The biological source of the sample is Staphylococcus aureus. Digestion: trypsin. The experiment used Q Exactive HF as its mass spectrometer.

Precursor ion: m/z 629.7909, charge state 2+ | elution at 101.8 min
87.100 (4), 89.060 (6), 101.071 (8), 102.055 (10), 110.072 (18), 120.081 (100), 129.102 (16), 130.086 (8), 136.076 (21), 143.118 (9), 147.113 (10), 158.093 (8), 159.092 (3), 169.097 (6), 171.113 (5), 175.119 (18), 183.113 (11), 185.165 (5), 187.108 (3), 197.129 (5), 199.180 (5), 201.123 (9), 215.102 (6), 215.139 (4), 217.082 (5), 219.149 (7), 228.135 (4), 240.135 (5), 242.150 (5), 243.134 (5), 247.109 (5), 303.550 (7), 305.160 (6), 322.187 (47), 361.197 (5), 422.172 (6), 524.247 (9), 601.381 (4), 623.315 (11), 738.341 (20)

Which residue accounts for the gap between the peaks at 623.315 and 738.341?
The match is aspartate (D): gap 115.026, residue mass 115.027.

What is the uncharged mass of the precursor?
Taking the proton mass 1.00728 off the m/z and then multiplying by 2 gives 1257.567 Da.

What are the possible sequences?
[-17.0265]-QYFVDVSDFR, 99%

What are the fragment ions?
immonium Q: 101.071
immonium F: 120.081
immonium Y: 136.076
y(1)-NH3: 158.093
internal-VS-H2O: 169.097
y(1): 175.119
internal-VS: 187.108
internal-VD: 215.102
a(2): 247.109
y(2)-NH3: 305.160
y(2): 322.187
b(3): 422.172
y(4): 524.247
y(5): 623.315
y(6): 738.341

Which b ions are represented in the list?
b3.

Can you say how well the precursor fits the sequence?
By calculation the m/z is 629.7906, which means an error of +0.5 ppm.

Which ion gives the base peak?
m/z 120.081, ion immonium F, the immonium ion of phenylalanine.